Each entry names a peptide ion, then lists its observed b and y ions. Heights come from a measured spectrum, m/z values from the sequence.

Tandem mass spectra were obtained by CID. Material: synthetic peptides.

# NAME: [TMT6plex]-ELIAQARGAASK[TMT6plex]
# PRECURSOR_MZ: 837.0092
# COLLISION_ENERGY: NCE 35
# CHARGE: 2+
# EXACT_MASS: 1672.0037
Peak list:
(359.213 290)[b1] (376.276 230)[y1] (445.274 30)[y7(2+)] (463.308 110)[y2] (472.297 360)[b2] (506.311 30)[b7(2+)]
(509.304 30)[y8(2+)] (534.345 80)[y3] (534.822 10)[b8(2+)] (544.822 50)[y9(2+)] (570.340 20)[b9(2+)] (585.381 310)[b3]
(601.364 40)[y10(2+)] (605.382 50)[y4] (649.375 80)[b11(2+)] (656.418 200)[b4] (657.906 1000)[y11(2+)] (662.403 300)[y5]
(784.477 200)[b5] (818.505 220)[y6] (855.514 90)[b6] (889.542 120)[y7] (1011.615 170)[b7] (1017.600 100)[y8]
(1068.636 10)[b8] (1088.637 380)[y9] (1139.673 70)[b9] (1201.721 160)[y10] (1210.711 110)[b10] (1297.743 190)[b11]
(1314.806 190)[y11]

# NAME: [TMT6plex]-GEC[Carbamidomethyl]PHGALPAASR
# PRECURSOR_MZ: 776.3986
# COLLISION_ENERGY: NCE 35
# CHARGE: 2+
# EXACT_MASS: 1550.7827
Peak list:
(262.151 30)[y2] (287.192 70)[b1] (333.188 30)[y3] (404.225 20)[y4] (416.234 400)[b2] (434.203 150)[b6(2+)]
(440.243 40)[y9(2+)] (469.721 380)[b7(2+)] (501.278 470)[y5] (526.263 300)[b8(2+)] (574.790 80)[b9(2+)] (576.265 540)[b3]
(610.308 160)[b10(2+)] (614.362 160)[y6] (633.306 30)[y12(2+)] (645.827 110)[b11(2+)] (673.318 80)[b4] (685.399 170)[y7]
(689.343 110)[b12(2+)] (742.421 500)[y8] (810.377 340)[b5] (867.398 180)[b6] (879.480 150)[y9] (938.435 470)[b7]
(976.532 1000)[y10] (1051.519 690)[b8] (1136.563 470)[y11] (1219.609 40)[b10] (1265.606 50)[y12] (1290.646 70)[b11]
(1377.678 120)[b12]

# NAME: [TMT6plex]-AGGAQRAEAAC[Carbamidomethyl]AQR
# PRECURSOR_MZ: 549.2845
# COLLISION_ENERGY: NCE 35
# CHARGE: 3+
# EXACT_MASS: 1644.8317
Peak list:
(175.119 113)[y1] (267.626 14)[y4(2+)] (301.207 70)[b1] (303.178 42)[y2] (338.663 28)[y6(2+)] (358.229 42)[b2]
(374.215 85)[y3] (385.727 338)[b6(2+)] (415.250 113)[b3] (421.246 56)[b7(2+)] (486.287 930)[b4] (516.754 127)[y9(2+)]
(521.286 155)[b9(2+)] (534.245 310)[y4] (556.804 169)[b10(2+)] (580.783 14)[y10(2+)] (605.282 211)[y5] (614.346 169)[b5]
(616.302 42)[y11(2+)] (636.819 690)[b11(2+)] (644.812 56)[y12(2+)] (672.338 451)[b12(2+)] (673.323 423)[y13(2+)] (676.320 479)[y6]
(736.367 1000)[b13(2+)] (805.362 155)[y7] (841.484 14)[b7] (876.399 268)[y8]

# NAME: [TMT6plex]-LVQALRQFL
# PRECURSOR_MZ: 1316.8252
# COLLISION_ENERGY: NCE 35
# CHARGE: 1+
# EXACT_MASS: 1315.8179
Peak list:
(442.323 240)[b2] (563.330 100)[y4] (570.381 690)[b3] (641.418 760)[b4] (676.414 60)[y5] (747.451 100)[y6]
(754.502 690)[b5] (875.510 80)[y7] (910.604 1000)[b6] (974.578 100)[y8] (1038.662 260)[b7] (1185.731 490)[b8]

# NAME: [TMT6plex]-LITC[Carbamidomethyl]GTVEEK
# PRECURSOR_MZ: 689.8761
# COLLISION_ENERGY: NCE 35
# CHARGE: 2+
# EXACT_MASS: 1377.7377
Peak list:
(276.155 160)[y2] (343.254 120)[b1] (405.198 90)[y3] (456.338 150)[b2] (504.266 70)[y4] (557.386 130)[b3]
(605.314 50)[y5] (662.336 1000)[y6] (717.417 90)[b4] (774.438 130)[b5] (822.366 60)[y7] (875.486 370)[b6]
(923.414 100)[y8] (974.554 440)[b7] (1036.498 160)[y9] (1103.597 820)[b8] (1232.639 410)[b9]

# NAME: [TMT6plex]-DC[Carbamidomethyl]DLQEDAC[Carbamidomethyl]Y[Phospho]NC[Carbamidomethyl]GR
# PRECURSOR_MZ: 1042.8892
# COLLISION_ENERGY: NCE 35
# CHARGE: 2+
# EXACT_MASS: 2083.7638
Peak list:
(345.197 100)[b1] (392.171 20)[y3] (505.228 50)[b2] (506.214 30)[y4] (548.173 30)[y8(2+)] (620.255 690)[b3]
(733.339 120)[b4] (749.244 50)[y5] (861.397 200)[b5] (870.794 20)[y13(2+)] (909.274 80)[y6] (980.311 1000)[y7]
(990.440 250)[b6] (1095.338 160)[y8] (1105.467 890)[b7] (1176.504 100)[b8] (1224.381 50)[y9] (1336.535 90)[b9]
(1465.524 410)[y11] (1579.564 30)[b10] (1580.551 40)[y12] (1693.607 30)[b11] (1740.581 50)[y13] (1910.659 20)[b13]

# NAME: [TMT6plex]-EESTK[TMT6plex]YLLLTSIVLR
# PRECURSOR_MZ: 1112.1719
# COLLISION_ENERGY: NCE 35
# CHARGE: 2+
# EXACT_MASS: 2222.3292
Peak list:
(359.213 80)[b1] (387.271 50)[y3] (488.255 170)[b2] (500.355 30)[y4] (575.287 70)[b3] (587.388 110)[y5]
(655.374 310)[b7(2+)] (676.335 60)[b4] (688.435 220)[y6] (711.916 600)[b8(2+)] (768.458 580)[b9(2+)] (774.508 110)[y11(2+)]
(801.519 360)[y7] (818.982 530)[b10(2+)] (825.032 170)[y12(2+)] (862.498 250)[b11(2+)] (868.548 740)[y13(2+)] (914.603 380)[y8]
(919.040 220)[b12(2+)] (933.069 990)[y14(2+)] (968.574 330)[b13(2+)] (1025.116 390)[b14(2+)] (1027.687 390)[y9] (1033.593 1000)[b5]
(1190.751 440)[y10] (1196.656 310)[b6] (1309.740 370)[b7] (1422.824 360)[b8] (1535.909 240)[b9] (1548.009 130)[y11]
(1636.956 80)[b10] (1649.056 90)[y12] (1723.988 20)[b11] (1736.088 180)[y13] (1837.072 20)[b12] (1865.131 120)[y14]
(1936.141 70)[b13]

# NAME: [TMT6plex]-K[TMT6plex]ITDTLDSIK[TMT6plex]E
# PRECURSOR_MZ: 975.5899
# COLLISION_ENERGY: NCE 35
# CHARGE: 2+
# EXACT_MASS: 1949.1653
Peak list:
(505.318 190)[y2] (587.428 270)[b1] (618.402 90)[y3] (623.376 70)[b7(2+)] (666.892 40)[b8(2+)] (700.512 140)[b2]
(705.434 1000)[y4] (723.434 20)[b9(2+)] (801.560 80)[b3] (820.461 100)[y5] (902.063 800)[b10(2+)] (916.587 970)[b4]
(933.545 70)[y6] (1017.634 70)[b5] (1034.593 680)[y7] (1130.719 80)[b6] (1149.620 70)[y8] (1245.745 950)[b7]
(1250.668 170)[y9] (1332.777 60)[b8] (1363.752 170)[y10] (1445.862 80)[b9]

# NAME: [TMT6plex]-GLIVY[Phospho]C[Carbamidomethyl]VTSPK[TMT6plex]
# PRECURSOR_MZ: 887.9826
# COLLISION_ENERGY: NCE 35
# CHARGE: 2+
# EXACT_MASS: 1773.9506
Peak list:
(287.192 110)[b1] (376.276 270)[y1] (400.276 370)[b2] (473.328 1000)[y2] (513.360 490)[b3] (560.361 320)[y3]
(612.428 320)[b4] (661.408 290)[y4] (760.477 100)[y5] (855.458 370)[b5] (920.507 150)[y6] (1015.489 110)[b6]
(1114.557 250)[b7] (1163.537 250)[y7] (1215.605 80)[b8] (1262.605 340)[y8] (1302.637 60)[b9] (1375.689 210)[y9]
(1399.689 40)[b10] (1488.773 30)[y10]

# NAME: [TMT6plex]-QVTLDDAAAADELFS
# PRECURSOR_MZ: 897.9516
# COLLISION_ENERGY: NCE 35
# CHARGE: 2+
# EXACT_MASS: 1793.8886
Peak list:
(358.229 250)[b1] (558.345 875)[b3] (610.272 250)[y5] (671.429 250)[b4] (681.309 250)[y6] (752.346 500)[y7]
(786.456 125)[b5] (823.383 250)[y8] (972.520 250)[b7] (1043.557 875)[b8] (1114.594 750)[b9] (1124.474 125)[y11]
(1185.631 1000)[b10] (1300.658 125)[b11] (1429.701 250)[b12] (1542.785 125)[b13]